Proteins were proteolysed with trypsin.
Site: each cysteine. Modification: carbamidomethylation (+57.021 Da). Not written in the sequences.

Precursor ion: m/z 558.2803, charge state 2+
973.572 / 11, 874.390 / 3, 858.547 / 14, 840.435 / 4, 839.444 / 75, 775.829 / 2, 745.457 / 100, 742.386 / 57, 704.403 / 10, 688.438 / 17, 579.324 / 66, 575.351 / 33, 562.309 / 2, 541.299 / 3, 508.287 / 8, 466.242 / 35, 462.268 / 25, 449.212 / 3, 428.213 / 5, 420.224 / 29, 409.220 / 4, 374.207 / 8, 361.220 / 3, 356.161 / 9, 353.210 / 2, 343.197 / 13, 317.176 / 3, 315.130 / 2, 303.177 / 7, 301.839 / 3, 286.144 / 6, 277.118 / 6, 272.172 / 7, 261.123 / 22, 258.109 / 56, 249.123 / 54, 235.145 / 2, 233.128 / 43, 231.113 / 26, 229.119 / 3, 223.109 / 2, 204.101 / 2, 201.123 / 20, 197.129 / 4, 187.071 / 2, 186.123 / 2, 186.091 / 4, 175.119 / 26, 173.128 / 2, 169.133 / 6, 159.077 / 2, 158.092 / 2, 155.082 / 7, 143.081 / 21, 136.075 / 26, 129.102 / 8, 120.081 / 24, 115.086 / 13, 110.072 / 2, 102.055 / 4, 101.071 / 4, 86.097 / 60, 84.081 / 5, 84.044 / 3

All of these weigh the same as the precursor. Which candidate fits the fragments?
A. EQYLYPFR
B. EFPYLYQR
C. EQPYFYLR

Final answer: B, EFPYLYQR. Counting the matched b and y ions gives 2 for A, 8 for B and 2 for C.

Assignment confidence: very high, 99%
Fragment annotation:
175.119 y1 +R
303.177 y2 +Q
466.242 y3 +Y
579.324 y4 +L
742.386 y5 +Y
839.444 y6 +P
420.224 y6++
277.118 b2 +EF
158.092 y1-NH3
449.212 y3-NH3
356.161 b3-H2O
102.055 a1
249.123 a2
233.128 internal PY-CO
261.123 internal PY
374.207 internal PYL
84.044 E-H2O immonium
86.097 L/I immonium
101.071 Q immonium
120.081 F immonium
136.075 Y immonium
Apparently also in the isolation window: AADIGLITSVR (2+), giving b2 143.081, b3 258.109, y3 361.220, b5 428.213, y4 462.268, b6 541.299, y5 575.351, y6 688.438, y7 745.457, y9 973.572